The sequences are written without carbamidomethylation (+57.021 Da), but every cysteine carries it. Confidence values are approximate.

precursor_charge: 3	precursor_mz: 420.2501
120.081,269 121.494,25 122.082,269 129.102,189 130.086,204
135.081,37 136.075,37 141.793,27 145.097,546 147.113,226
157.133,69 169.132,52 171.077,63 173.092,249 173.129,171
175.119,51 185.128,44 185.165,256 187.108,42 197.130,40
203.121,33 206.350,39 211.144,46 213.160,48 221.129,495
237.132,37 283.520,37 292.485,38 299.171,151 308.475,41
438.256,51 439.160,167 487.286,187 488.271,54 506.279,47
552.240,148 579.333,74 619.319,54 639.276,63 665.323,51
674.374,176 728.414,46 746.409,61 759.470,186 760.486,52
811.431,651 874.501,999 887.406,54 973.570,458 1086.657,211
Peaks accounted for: y1 +K (147.113), y6 (759.470), y7 +D (874.501), y8 +V (973.570), y8 2+ (487.286), y9 +I (1086.657), b2 +TA (173.092), y1-H2O (129.102), y1-NH3 (130.086), a2 (145.097), internal-AI-CO (157.133), internal-AI (185.128), internal-IV-CO (185.165), internal-IV (213.160)
Top hit: TAIVDTLRLEK, 0.99
PTMs: none; Explained intensity: 51%; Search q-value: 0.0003; Precursor neutral mass: 1257.728 Da

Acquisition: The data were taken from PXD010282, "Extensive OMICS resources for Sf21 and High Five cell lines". The study's record names Spodoptera frugiperda and Trichoplusia ni. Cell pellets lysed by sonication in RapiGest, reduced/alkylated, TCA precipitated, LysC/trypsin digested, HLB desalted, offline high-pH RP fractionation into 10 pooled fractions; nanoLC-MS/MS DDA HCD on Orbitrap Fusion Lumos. Experimental condition: strain: High Five; material: cells; extract: tryptic peptides, high pH reversed-phase prefractionated; method: MaxQuant Andromeda peak list, HCD FTMS. The digest was prepared with trypsin. Peaks come from MaxQuant's processed lists, in which most multiply charged fragments are given as 1+.